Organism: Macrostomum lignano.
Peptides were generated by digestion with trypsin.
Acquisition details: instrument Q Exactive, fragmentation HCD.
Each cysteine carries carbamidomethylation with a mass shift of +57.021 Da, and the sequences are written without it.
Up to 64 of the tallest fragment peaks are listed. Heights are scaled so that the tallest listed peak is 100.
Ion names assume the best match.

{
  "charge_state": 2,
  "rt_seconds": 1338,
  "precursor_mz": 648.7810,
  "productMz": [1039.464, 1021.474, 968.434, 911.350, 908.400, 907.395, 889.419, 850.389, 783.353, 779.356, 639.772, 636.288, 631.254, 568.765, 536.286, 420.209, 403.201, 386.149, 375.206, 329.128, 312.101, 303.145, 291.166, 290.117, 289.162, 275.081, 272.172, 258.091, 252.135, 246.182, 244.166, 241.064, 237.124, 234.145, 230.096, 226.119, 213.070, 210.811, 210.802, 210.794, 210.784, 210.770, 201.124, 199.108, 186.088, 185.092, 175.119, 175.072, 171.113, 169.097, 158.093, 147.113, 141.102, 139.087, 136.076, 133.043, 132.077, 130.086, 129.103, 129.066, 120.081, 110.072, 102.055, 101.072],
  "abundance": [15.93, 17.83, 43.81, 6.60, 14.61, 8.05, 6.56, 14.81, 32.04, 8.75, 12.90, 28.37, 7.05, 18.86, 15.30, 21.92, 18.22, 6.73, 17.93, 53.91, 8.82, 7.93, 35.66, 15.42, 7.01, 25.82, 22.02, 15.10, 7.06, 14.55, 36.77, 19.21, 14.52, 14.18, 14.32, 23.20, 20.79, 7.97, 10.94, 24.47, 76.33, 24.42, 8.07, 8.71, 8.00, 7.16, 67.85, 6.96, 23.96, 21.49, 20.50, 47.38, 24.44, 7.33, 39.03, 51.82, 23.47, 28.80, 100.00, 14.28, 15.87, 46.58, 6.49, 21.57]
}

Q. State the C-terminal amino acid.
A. K, that is, lysine.

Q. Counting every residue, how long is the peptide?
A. It has 12 residues.

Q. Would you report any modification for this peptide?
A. No, none to report.

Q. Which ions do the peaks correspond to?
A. y1 +K = 147.11, y2 +S = 234.15, y3 +G = 291.17, y4 +E = 420.21, y6 +SE = 636.29, y7 +F = 783.35, y9 +GQ = 968.43, y10 +A = 1039.46, y11++ +P = 568.77, b2 +CP = 258.09, b3 +A = 329.13, b4 +G = 386.15, y1-H2O = 129.10, y1-NH3 = 130.09, a1 = 133.04, a2 = 230.10, p-H2O++ = 639.77, internal PAG = 226.12, immonium Q = 101.07, immonium E = 102.06, immonium F = 120.08

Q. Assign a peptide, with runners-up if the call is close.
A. CPAGQFSEEGSK
Confidence: 0.99

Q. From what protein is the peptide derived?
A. Ephrin_rec_like domain-containing protein (A0A1I8FS73), residues 651 to 662; the same sequence is also encoded elsewhere (other genes: 4).

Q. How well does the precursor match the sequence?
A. By calculation the m/z is 648.7799, which means an error of +1.7 ppm.

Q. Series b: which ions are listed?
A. b2, b3 and b4.

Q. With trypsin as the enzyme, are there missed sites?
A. None present.